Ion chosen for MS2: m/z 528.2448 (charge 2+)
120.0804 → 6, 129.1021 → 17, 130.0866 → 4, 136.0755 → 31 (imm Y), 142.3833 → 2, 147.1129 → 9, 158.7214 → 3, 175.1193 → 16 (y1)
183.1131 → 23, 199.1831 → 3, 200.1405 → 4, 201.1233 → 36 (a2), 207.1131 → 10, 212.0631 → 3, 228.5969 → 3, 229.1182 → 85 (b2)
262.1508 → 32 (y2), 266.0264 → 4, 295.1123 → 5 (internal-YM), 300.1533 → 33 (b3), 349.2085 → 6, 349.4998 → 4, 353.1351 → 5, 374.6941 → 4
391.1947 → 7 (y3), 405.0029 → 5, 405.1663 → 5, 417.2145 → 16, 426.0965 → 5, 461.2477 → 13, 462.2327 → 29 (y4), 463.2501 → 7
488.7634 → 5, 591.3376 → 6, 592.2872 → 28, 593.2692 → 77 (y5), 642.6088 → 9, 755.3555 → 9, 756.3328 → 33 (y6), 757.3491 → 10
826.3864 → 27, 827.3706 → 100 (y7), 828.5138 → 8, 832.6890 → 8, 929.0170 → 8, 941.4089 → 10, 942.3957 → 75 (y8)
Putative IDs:
#1 IDAYMAQ(+0.98)SR (secure)
Modified residues: deamidation on Q7
Chemical formula: C44H70N12O16S
Calculated mass: 1054.4753 Da
Mass error: -0.3 ppm
Explained intensity: 66%
Cleavages seen: 8 of 8
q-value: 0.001
Precursor neutral mass: 1054.475 Da
Residues whose order the peaks leave open: none

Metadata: The sample was digested using trypsin. Tandem mass spectra were obtained on Q Exactive.